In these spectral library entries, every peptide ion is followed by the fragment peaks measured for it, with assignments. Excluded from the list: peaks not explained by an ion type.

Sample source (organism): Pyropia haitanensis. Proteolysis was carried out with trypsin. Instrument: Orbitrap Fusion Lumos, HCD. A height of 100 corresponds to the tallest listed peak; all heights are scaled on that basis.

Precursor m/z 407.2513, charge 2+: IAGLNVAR
157.133 34 a2
158.094 6 y1-NH3
175.118 27 y1
185.129 16 b2
242.149 12 b3
246.156 7 y2
285.157 9 GLN internal
345.227 9 y3
459.267 21 y4
572.354 7 y5
612.357 7 y6-NH3
629.376 97 y6
700.410 100 y7
Assignment confidence: confident, 99%

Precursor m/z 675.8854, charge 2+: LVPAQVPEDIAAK
141.102 9 PA-CO internal
147.112 6 y1
169.096 13 PA internal
185.164 20 a2
200.140 5 y2-H2O
213.159 7 b2
297.155 52 PAQ internal
342.131 5 PED internal
372.204 7 y7++
396.225 22 VPAQ internal
402.269 6 y4
526.254 7 PEDIA internal
569.814 27 y11++
743.396 100 y7
842.466 24 y8
953.500 9 y9-NH3
970.518 19 y9
1041.565 19 y10
1138.618 23 y11
Assignment confidence: confident, 99%